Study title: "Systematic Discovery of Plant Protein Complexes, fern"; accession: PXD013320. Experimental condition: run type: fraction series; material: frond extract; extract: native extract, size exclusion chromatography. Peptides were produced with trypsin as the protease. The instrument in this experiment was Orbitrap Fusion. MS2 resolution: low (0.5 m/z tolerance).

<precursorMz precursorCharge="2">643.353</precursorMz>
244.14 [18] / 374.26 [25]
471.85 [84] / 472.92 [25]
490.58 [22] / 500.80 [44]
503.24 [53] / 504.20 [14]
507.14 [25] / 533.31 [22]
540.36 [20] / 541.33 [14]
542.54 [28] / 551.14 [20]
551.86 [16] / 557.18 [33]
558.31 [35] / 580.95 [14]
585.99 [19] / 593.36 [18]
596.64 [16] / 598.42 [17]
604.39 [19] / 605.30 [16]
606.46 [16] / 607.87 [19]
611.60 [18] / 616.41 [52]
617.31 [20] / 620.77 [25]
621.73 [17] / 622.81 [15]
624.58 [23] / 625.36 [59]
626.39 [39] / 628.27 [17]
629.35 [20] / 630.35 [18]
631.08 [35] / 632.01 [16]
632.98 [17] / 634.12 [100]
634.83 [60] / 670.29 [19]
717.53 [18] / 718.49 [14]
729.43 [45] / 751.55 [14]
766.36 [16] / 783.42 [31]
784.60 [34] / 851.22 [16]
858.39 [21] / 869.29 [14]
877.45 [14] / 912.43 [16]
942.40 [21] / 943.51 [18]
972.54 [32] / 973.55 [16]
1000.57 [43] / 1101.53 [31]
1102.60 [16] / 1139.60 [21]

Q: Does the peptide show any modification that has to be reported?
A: No, none.

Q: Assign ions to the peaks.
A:
374.26 → y_3+ +NIK
503.24 → y_4+ +E
616.41 → y_5+ +L
729.43 → y_6+ +I
858.39 → y_7+ +E
972.54 → y_8+ +N
1101.53 → y_9+ +E
607.87 → y_10++ +L
557.18 → b_5+
670.29 → b_6+ +I
783.42 → b_7+ +L
912.43 → b_8+ +E
1139.60 → b_10+ +NI
766.36 → b_7-NH3+
634.12 → precursor-H2O++
504.20 → y_4+ iso1
617.31 → y_5+ iso1
973.55 → y_8+ iso1
1102.60 → y_9+ iso1

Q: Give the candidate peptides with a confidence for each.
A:
  ALENEILENIK, 99%

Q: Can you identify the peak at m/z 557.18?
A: The signal at m/z 557.18 is annotated b_5+: the first 5 residues (ALENE), charge 1+.